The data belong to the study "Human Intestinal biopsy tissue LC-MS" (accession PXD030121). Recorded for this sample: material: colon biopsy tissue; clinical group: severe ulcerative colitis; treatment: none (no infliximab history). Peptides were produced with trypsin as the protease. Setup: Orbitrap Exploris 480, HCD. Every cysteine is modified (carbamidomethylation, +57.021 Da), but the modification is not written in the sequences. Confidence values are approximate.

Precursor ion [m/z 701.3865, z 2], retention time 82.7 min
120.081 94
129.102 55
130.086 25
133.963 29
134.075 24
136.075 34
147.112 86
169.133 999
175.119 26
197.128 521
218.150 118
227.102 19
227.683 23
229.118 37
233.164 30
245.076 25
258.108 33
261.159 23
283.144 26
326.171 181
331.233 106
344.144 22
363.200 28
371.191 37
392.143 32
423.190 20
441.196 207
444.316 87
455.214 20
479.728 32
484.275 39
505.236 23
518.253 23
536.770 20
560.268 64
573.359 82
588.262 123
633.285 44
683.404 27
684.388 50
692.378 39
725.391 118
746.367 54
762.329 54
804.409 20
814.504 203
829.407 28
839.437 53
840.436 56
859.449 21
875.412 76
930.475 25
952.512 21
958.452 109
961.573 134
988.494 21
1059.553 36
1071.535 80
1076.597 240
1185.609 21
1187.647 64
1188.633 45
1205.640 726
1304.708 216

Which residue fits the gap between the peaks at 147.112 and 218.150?
Observed 71.038, residue mass 71.037, matched to alanine (A).

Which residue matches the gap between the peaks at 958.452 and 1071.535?
The gap is 113.083, which matches leucine or isoleucine (L/I), residue mass 113.084.

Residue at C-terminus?
It is lysine (K).

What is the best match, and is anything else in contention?
PVEDFIQELLAK (99%)

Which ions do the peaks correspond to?
169.133 a(2); 1205.640 y(10); 197.128 b(2); 1076.597 y(9); 1304.708 y(11); 441.196 b(4); 814.504 y(7); 326.171 b(3); 961.573 y(8); 588.262 b(5); 218.150 y(2); 958.452 b(8); 331.233 y(3); 120.081 imm(F); 444.316 y(4); 147.112 y(1); 573.359 y(5); 1071.535 b(9); 560.268 a(5); 129.102 y(1)-H2O; 684.388 y(6)-NH3; 484.275 internal IQEL; 692.378 precursor-H2O 2+; 371.191 internal IQE; 229.118 internal VE; 258.108 internal QE; 392.143 internal EDF; 233.164 internal FI-CO; 829.407 b(7); 683.404 y(6)-H2O; 130.086 y(1)-NH3; 245.076 internal ED; 261.159 internal FI; 344.144 internal VED; 423.190 b(4)-H2O

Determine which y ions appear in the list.
y1, y2, y3, y4, y5, y7, y8, y9, y10 and y11.

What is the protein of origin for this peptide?
Protein phosphatase 1 regulatory subunit 14A (PPP1R14A, Q96A00), residues 103 to 114.